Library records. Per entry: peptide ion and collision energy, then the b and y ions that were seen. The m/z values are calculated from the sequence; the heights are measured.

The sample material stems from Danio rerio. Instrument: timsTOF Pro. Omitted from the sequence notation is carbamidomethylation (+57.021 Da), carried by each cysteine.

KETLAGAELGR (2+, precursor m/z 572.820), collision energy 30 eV
258.1448	28	b2
345.2245	35	y3
359.1925	49	b3
472.2766	32	b4
474.2671	12	y4
543.3137	28	b5
545.3042	23	y5
600.3351	23	b6
602.3256	84	y6
671.3723	11	b7
673.3628	91	y7
786.4468	31	y8
800.4149	18	b8
887.4945	100	y9
913.4989	21	b9
1016.5371	27	y10

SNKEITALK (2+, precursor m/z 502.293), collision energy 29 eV
202.0822	3	b2
260.1969	43	y2
330.1772	8	b3
331.2340	46	y3
432.2816	25	y4
459.2198	64	b4
545.3657	57	y5
572.3038	24	b5
673.3515	25	b6
674.4083	100	y6
744.3887	44	b7
802.5033	33	y7
857.4727	3	b8
916.5462	14	y8

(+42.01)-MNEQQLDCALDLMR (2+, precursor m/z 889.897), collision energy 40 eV
288.1013	28	b2
306.1594	50	y2
417.1439	65	b3
419.2435	50	y3
534.2704	41	y4
545.2025	57	b4
647.3545	39	y5
673.2610	52	b5
718.3916	44	y6
786.3451	51	b6
878.4222	32	y7
901.3720	20	b7
993.4492	100	y8
1061.4027	41	b8
1106.5333	46	y9
1132.4398	10	b9
1234.5918	52	y10
1362.6504	13	y11

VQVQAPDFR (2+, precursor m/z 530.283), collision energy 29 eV
228.1343	34	b2
322.1874	100	y2
327.2027	38	b3
534.2671	11	y4
605.3042	54	y5
733.3628	52	y6
832.4312	39	y7

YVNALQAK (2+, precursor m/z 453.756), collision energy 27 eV
218.1499	22	y2
263.1390	18	b2
346.2085	20	y3
377.1819	16	b3
448.2191	21	b4
459.2926	4	y4
530.3297	31	y5
561.3031	15	b5
644.3726	100	y6
689.3617	25	b6
743.4410	50	y7

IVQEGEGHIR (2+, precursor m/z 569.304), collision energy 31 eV
213.1598	32	b2
288.2030	10	y2
425.2619	51	y3
470.2609	54	b4
482.2834	100	y4
527.2824	44	b5
611.3260	24	y5
668.3475	84	y6
797.3900	61	y7
925.4486	81	y8
1024.5171	11	y9

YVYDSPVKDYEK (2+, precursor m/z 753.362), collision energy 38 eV
263.1390	80	b2
276.1554	29	y2
426.2024	72	b3
439.2187	20	y3
541.2293	33	b4
554.2457	100	y4
628.2613	33	b5
682.3406	30	y5
725.3141	47	b6
781.4091	30	y6
824.3825	8	b7
878.4618	32	y7
965.4938	9	y8
1067.5044	33	b9
1080.5208	35	y9
1230.5677	17	b10
1243.5841	34	y10
1359.6104	28	b11

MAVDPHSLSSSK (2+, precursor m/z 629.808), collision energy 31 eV
203.0849	36	b2
234.1448	48	y2
302.1533	38	b3
321.1768	37	y3
408.2089	46	y4
417.1802	77	b4
514.2330	30	b5
521.2930	11	y5
608.3250	45	y6
651.2919	42	b6
745.3839	55	y7
842.4366	100	y8
851.4080	8	b8
938.4400	8	b9
957.4636	17	y9
1025.4720	40	b10
1056.5320	52	y10
1127.5691	9	y11

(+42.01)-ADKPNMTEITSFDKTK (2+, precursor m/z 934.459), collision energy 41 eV
376.2554	100	y3
454.2296	30	b4
491.2824	16	y4
568.2725	13	b5
725.3828	51	y6
800.3607	54	b7
929.4033	46	b8
1068.5571	17	y9

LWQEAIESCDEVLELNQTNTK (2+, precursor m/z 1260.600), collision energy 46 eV
300.1707	45	b2
362.2034	44	y3
428.2292	20	b3
463.2511	49	y4
557.2719	28	b4
591.3097	42	y5
628.3090	31	b5
705.3526	83	y6
741.3930	100	b6
818.4366	67	y7
870.4356	44	b7
947.4792	37	y8
957.4677	20	b8
1060.5634	29	y9
1117.4983	43	b9
1159.6317	19	y10
1232.5253	11	b10
1403.7013	27	y12
1563.7319	9	y13

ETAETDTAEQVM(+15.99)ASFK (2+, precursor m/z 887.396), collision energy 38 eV
231.0975	47	b2
302.1347	14	b3
381.2133	100	y3
431.1772	29	b4
452.2504	34	y4
532.2249	41	b5
599.2858	53	y5
647.2519	27	b6
698.3542	35	y6
748.2996	14	b7
819.3367	23	b8
826.4128	34	y7
955.4553	48	y8
1026.4924	11	y9
1242.5671	43	y11

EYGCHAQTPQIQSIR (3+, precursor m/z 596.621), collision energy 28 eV
288.2030	40	y2
375.2350	35	y3
421.2481	75	y7^2
471.7720	8	y8^2
474.1874	7	b8^2
503.2936	74	y4
586.7431	38	b10^2
616.3777	100	y5
639.8493	31	y11^2
647.2242	21	b5
718.2614	34	b6
719.8646	33	y12^2
744.4363	33	y6
748.3754	28	y13^2
841.4890	38	y7
846.3199	25	b7
942.5367	8	y8
947.3676	9	b8
1070.5953	9	y9
1141.6324	9	y10

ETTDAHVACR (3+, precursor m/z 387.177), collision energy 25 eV
321.6606	100	y5^2
335.1496	9	y2
357.1792	67	y6^2
406.1867	63	y3
414.6927	51	y7^2
465.2165	59	y8^2
505.2551	45	y4
515.7404	63	y9^2
642.3140	27	y5
713.3511	85	y6
828.3781	37	y7
929.4258	11	y8